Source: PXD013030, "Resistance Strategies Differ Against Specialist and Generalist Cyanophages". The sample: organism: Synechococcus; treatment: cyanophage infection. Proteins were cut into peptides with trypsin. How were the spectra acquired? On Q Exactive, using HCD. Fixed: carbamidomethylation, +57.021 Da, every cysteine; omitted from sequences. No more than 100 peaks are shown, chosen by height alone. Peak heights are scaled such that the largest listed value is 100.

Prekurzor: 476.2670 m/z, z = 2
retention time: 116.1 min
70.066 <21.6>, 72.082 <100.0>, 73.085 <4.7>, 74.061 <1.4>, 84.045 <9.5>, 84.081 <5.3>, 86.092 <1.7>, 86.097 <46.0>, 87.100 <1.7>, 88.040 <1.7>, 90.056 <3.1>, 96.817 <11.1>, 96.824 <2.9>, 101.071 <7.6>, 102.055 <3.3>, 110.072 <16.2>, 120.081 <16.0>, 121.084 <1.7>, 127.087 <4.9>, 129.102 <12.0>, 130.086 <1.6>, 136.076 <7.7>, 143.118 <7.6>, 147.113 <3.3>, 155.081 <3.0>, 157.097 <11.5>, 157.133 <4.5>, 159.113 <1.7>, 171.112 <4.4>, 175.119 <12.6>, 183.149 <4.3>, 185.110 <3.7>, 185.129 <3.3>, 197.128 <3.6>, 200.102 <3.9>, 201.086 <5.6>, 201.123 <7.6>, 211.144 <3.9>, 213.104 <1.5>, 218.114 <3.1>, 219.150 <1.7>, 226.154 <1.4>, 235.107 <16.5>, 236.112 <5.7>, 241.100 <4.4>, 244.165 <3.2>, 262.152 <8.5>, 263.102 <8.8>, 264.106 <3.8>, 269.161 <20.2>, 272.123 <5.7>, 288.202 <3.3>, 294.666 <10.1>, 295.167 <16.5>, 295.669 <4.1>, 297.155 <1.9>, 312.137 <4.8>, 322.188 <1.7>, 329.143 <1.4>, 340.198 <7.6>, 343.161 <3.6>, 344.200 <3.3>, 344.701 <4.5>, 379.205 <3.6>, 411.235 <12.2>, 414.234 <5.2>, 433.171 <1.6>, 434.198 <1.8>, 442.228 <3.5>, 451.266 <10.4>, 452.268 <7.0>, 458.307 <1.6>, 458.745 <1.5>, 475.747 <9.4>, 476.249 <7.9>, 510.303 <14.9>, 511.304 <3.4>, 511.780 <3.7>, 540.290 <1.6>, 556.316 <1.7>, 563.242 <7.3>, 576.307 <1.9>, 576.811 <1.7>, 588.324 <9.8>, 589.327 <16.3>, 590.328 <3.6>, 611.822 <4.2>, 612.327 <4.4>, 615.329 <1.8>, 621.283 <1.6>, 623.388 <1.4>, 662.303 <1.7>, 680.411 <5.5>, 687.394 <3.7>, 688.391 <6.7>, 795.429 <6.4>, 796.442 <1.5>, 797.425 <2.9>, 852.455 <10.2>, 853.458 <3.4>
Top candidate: VGDGLVAAHI
Probability: 99%
Molecular formula: C42H70N12O13; Precursor mass error: +1.0 ppm; Explained intensity: 45%; Bond coverage: 8 of 9; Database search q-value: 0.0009; Termini: one end was not made by the enzyme
Peaks accounted for:
- 269.161: y2
- 340.198: y3
- 411.235: y4
- 510.303: y5
- 623.388: y6
- 680.411: y7
- 795.429: y8
- 852.455: y9
- 157.097: b2
- 272.123: b3
- 329.143: b4
- 442.228: b5
- 612.327: b7
- 322.188: y3-H2O
- 129.102: a2
- 414.234: a5
- 143.118: int. GL-CO
- 171.112: int. GL
- 343.161: int. GDGL
- 72.082: imm V
- 86.097: imm L/I
- 88.040: imm D
- 110.072: imm H
- 73.085: imm V 13C
- 87.100: imm L/I 13C
- 511.304: y5 13C
- 853.458: y9 13C